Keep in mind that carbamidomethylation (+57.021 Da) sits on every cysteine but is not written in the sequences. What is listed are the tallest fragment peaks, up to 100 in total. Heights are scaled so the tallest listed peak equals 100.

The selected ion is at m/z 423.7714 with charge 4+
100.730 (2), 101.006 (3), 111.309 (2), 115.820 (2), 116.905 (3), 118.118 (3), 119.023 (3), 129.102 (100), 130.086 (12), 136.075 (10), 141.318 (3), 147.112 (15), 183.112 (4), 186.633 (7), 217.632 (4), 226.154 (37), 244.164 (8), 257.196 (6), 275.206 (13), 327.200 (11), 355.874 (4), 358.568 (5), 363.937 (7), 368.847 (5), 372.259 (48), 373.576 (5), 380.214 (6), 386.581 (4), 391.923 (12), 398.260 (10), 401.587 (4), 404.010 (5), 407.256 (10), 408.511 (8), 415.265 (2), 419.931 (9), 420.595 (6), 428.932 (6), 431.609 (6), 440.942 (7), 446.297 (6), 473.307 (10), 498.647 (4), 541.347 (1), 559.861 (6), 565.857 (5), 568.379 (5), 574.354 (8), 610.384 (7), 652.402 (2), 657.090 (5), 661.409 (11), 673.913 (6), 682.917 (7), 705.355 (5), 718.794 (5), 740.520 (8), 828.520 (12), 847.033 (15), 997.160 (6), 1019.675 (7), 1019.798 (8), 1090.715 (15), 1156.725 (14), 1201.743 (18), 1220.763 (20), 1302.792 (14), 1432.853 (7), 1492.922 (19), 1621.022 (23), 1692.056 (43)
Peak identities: 147.11 -> y1+; 275.21 -> y2+; 372.26 -> y3+; 186.63 -> y3++; 473.31 -> y4+; 574.35 -> y5+; 682.92 -> y11++; 1492.92 -> y12+; 1621.02 -> y13+; 740.52 -> b6+; 559.86 -> b9++; 373.58 -> b9+++; 610.38 -> b10++; 407.26 -> b10+++; 440.94 -> b11+++; 129.10 -> y1-H2O+; 130.09 -> y1-NH3+; 257.20 -> y2-H2O+; 673.91 -> y11-H2O++; 183.11 -> b2-NH3+; 1201.74 -> b10-H2O+; 1302.79 -> b11-H2O+; 652.40 -> b11-NH3++; 1692.06 -> prec+; 327.20 -> internal-TPK; 136.08 -> Imm-Y
Proposed peptide: AKKRKKKSYTTPKK
How sure: confident
Modified residues: none
Precursor mass error: -0.3 ppm
Intensity explained: 57%
Bonds covered: 9 of 13
Order taken from the database: R4-K6, K7-Y9

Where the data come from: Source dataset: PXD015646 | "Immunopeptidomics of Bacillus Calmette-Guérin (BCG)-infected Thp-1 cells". There was no protease digestion in this experiment. For these measurements the instrument was Orbitrap Fusion Lumos.